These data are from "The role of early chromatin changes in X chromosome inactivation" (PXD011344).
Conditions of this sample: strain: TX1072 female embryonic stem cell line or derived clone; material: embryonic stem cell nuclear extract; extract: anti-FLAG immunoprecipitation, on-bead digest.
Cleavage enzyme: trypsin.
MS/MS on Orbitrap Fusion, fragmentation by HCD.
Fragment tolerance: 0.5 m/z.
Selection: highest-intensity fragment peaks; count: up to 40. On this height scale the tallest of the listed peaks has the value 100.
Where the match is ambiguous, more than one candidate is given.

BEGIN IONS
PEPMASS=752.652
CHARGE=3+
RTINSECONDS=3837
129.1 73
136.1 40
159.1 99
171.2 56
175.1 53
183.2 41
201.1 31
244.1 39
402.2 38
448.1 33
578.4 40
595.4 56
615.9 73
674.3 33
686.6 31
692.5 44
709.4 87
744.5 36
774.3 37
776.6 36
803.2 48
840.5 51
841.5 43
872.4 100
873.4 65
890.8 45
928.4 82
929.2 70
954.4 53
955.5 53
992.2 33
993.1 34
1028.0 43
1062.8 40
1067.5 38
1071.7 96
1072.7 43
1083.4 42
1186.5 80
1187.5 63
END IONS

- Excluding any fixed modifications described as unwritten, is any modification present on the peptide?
  The answer is no.

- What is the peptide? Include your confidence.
    AGDWKCPNPTCENMNFSWR (0.99)

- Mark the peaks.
  129.1 b_2+; 159.1 imm. W; 175.1 y_1+; 244.1 b_3+; 448.1 y_3+; 595.4 y_4+; 709.4 y_5+; 774.3 b_14++; 840.5 y_6+; 872.4 b_8+; 873.4 b_8+ M+1; 954.4 y_7+; 1083.4 y_8+; 1186.5 y_9+; 1187.5 y_9+ M+1

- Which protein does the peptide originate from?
  RNA-binding protein FUS (Fus, P56959), residues 416 to 434; it is shared, with other genes numbering 2.

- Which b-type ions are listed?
  b2, b3, b8 and b14.

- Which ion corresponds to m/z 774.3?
  That's b_14++ at m/z 774.3, in other words the first 14 residues (AGDWKCPNPTCENM), charge 2+.

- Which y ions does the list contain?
  y1, y3, y4, y5, y6, y7, y8 and y9.